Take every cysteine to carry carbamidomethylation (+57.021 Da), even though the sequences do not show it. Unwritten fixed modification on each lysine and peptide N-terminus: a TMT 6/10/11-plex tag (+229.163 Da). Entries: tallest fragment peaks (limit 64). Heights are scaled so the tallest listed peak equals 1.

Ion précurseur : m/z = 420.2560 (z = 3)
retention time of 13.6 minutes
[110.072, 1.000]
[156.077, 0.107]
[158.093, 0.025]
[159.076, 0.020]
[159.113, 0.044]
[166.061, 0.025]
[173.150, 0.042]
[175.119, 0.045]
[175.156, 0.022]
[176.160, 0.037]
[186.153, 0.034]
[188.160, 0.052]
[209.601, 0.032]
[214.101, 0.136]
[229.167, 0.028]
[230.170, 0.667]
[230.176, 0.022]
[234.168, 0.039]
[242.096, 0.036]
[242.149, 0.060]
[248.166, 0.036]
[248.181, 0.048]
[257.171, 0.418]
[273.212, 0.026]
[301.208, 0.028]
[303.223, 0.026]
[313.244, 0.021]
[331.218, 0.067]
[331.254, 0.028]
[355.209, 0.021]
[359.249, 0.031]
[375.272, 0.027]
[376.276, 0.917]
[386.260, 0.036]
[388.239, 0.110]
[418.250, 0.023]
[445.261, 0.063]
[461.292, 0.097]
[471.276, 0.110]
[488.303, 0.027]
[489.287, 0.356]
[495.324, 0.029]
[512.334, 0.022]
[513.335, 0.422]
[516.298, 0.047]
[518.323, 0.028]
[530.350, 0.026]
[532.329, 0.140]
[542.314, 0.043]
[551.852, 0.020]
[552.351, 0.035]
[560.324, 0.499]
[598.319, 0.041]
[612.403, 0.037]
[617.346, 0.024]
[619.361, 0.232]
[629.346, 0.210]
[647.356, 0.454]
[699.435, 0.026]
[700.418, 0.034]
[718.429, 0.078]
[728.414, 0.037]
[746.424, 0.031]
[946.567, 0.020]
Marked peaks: 376.28 = y1+, 513.34 = y2+, 257.17 = y2++, 612.40 = y3+, 699.44 = y4+, 331.22 = b1+, 388.24 = b2+, 489.29 = b3+, 560.32 = b4+, 647.36 = b5+, 746.42 = b6+, 359.25 = y1-NH3+, 495.32 = y2-H2O+, 471.28 = b3-H2O+, 542.31 = b4-H2O+, 629.35 = b5-H2O+, 728.41 = b6-H2O+, 303.22 = a1+, 461.29 = a3+, 532.33 = a4+, 619.36 = a5+, 718.43 = a6+, 159.08 = int. GT, 110.07 = imm. H, 230.17 = whole tag
Call: TGTASVHK (99%)
Theoretical neutral mass: 1257.7447 Da; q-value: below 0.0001; Protein: Mediator of RNA polymerase II transcription subunit 14 (MED14, O60244); Location: 349-356; Taxon: Homo sapiens; Precursor neutral mass: 1257.746 Da; Order not shown by the fragments: none

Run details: The sample material stems from Homo sapiens. The sample: run type: fraction series; material: cells; fraction: 7. The digesting enzyme was trypsin. Tandem mass spectra were obtained on Q Exactive HF by means of HCD fragmentation.